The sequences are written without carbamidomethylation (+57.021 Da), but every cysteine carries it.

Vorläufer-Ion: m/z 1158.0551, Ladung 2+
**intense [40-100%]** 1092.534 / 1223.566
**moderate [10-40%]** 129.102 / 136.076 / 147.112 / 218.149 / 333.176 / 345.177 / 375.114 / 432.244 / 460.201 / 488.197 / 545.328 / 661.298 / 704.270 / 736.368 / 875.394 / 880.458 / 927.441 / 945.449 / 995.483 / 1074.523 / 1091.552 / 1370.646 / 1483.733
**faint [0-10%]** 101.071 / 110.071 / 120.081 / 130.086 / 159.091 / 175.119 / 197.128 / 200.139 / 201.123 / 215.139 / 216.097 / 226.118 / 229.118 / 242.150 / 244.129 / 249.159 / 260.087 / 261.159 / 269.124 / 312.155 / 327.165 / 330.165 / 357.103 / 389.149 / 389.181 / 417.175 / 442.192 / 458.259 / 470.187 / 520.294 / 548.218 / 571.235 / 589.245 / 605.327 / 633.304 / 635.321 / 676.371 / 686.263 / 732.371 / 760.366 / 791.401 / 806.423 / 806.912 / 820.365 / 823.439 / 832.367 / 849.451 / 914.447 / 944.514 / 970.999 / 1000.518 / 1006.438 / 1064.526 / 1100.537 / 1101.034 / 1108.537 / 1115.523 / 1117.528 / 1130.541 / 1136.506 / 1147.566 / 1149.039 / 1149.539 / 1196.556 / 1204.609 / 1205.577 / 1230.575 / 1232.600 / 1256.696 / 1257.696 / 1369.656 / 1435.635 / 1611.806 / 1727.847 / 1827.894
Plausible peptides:
* DGSDITDKLFMPN[Deamidated]GFMIVDAK (confident, 99%)
Elemental formula: C102H159N23O34S2
Theoretical neutral mass: 2314.0861 Da
Cleavages seen: 18 of 20
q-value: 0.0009
Peak identities:
- 120.081: F immonium
- 129.102: y1-H2O
- 130.086: y1-NH3
- 147.112: y1
- 197.128: IT-H2O internal
- 200.139: y2-H2O
- 201.123: y2-NH3
- 215.139: IT internal
- 218.149: y2
- 229.118: DI internal
- 244.129: DK internal
- 260.087: b3
- 261.159: LF internal
- 312.155: DIT-H2O internal
- 327.165: TDK-H2O internal
- 330.165: DIT internal
- 333.176: y3
- 345.177: TDK internal
- 357.103: b4-H2O
- 375.114: b4
- 417.175: PN[Deamidated]GF internal
- 432.244: y4
- 458.259: ITDK internal
- 460.201: a5
- 470.187: b5-H2O
- 488.197: b5
- 520.294: KLFM internal
- 545.328: y5
- 548.218: PN[Deamidated]GFM internal
- 571.235: b6-H2O
- 589.245: b6
- 661.298: PN[Deamidated]GFMI internal
- 676.371: y6
- 686.263: b7-H2O
- 704.270: b7
- 806.423: y14²⁺
- 820.365: b15²⁺
- 823.439: y7
- 832.367: b8
- 880.458: y8
- 914.447: y16²⁺
- 927.441: b9-H2O
- 945.449: b9
- 970.999: y17²⁺
- 995.483: y9
- 1100.537: y20²⁺
- 1149.039: p-H2O²⁺
- 1149.539: p-NH3²⁺
- 1205.577: y11-H2O
- 1223.566: b11
- 1370.646: y12
- 1435.635: b13
- 1483.733: y13
- 1827.894: y16

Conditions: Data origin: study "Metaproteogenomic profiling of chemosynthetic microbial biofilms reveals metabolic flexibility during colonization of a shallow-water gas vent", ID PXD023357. Sample details: organism: microbial mat metagenome (Epsilon- and Gammaproteobacteria); material: filamentous microbial biofilm; setting: shallow-water marine gas vent, about 3 m depth; extract: total protein, Laemmli buffer and urea, in-gel trypsin digest; method: label-free nanoLC-MS/MS, C18, Q Exactive HF, data-dependent acquisition. Digestion enzyme: trypsin.